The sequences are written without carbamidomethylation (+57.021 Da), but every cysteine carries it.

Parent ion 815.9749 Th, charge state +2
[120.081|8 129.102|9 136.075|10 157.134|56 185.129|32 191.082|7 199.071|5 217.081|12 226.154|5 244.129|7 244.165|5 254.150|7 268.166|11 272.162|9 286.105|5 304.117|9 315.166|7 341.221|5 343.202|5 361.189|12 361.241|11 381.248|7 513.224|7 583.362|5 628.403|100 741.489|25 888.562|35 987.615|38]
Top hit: AISESGVVFLPGLLTK
Probability correct: 0.90
Modifications: none
Calculated monoisotopic mass: 1629.9342 Da
Precursor error: +0.7 ppm
Bonds covered: 7 of 15
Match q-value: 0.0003
Source protein: Liver carboxylesterase 1F (Ces1f, Q64573)
Species: Rattus norvegicus
Fragment assignments: 120.08 [Imm-F], 129.10 [y1-H2O], 157.13 [a2], 185.13 [b2], 199.07 [int SE-H2O], 217.08 [int SE], 244.13 [int SGV], 244.17 [a3], 254.15 [b3-H2O], 268.17 [int LPG], 272.16 [b3], 286.11 [int SES-H2O], 304.12 [int SES], 361.24 [y3], 381.25 [int LPGL], 628.40 [y6], 741.49 [y7], 888.56 [y8], 987.62 [y9]

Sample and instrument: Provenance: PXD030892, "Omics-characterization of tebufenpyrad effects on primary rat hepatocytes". The sample material stems from Rattus norvegicus. The sample: treatment: vehicle (DMSO); dose: 0 µM (1% DMSO); time: 24 h. Proteolysis was carried out with trypsin. Instrument for these spectra: Q Exactive.